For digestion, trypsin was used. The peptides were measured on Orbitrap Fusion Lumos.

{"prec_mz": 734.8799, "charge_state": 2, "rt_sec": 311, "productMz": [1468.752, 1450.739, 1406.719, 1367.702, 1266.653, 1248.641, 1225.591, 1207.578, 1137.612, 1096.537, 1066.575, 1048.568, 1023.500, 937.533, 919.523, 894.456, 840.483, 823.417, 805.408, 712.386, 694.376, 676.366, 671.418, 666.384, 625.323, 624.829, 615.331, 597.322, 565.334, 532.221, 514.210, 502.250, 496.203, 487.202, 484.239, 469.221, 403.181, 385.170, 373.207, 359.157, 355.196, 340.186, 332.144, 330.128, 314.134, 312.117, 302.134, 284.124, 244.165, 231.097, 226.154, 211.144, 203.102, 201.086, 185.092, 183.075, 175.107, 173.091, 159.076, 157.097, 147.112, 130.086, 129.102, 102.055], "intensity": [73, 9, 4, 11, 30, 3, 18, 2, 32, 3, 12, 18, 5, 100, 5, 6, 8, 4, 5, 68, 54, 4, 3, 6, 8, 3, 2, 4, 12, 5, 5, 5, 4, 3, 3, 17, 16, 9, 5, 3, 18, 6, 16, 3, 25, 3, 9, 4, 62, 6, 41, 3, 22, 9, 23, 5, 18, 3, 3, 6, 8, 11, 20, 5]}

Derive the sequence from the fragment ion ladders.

The precursor ion (m/z 734.8799, charge 2+) has a neutral mass of 1467.745 Da.

y ions, from the C-terminus, starting at water plus a proton (19.018):
y1 147.112: +128.094 = K
y2 244.165: +97.053 = P
y3 373.207: +129.042 = E
y4 502.250: +129.043 = E
y5 615.331: +113.081 = L/I
y6 712.386: +97.055 = P
y7 840.483: +128.097 = K
y8 937.533: +97.050 = P
y9 1066.575: +129.042 = E
y10 1137.612: +71.037 = A
y11 1266.653: +129.041 = E
y12 1367.702: +101.049 = T
Delta mass, final y ion to intact peptide (MH+): 101.05 = T

b fragments, read from the N-terminus, starting with one proton (1.007):
b2 203.102: +202.095 = perhaps A + M, or T + T (order unknown)
b3 332.144: +129.042 = E
b4 403.181: +71.037 = A
b5 532.221: +129.040 = E
b? 1225.591: +693.370 = a gap that this step does not resolve
From the final b ion to the full peptide (MH+, water subtracted): 225.15 = perhaps K + P (order unknown)

Peptide match TTEAEPKPLEEPK; calc. mass 1467.746 Da. Telling L from I takes more than these masses.

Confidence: high
Peaks accounted for:
102.055  immonium E
129.102  y1-H2O
130.086  y1-NH3
147.112  y1
173.091  internal-EA-CO
175.107  a2
183.075  internal-EA-H2O
185.092  b2-H2O
201.086  internal-EA
203.102  b2
211.144  internal-PL
226.154  y2-H2O
231.097  internal-TE
244.165  y2
284.124  internal-TEA-H2O
302.134  internal-TEA
312.117  internal-EAE-H2O
314.134  b3-H2O
330.128  internal-EAE
332.144  b3
340.186  internal-PLE
355.196  y3-H2O
373.207  y3
385.170  b4-H2O
403.181  b4
484.239  y4-H2O
502.250  y4
514.210  b5-H2O
532.221  b5
565.334  internal-PKPLE
597.322  y5-H2O
615.331  y5
624.829  y11-H2O++
625.323  y11-NH3++
694.376  y6-H2O
712.386  y6
840.483  y7
919.523  y8-H2O
937.533  y8
1048.568  y9-H2O
1066.575  y9
1137.612  y10
1207.578  b11-H2O
1225.591  b11
1248.641  y11-H2O
1266.653  y11
1367.702  y12
1468.752  prec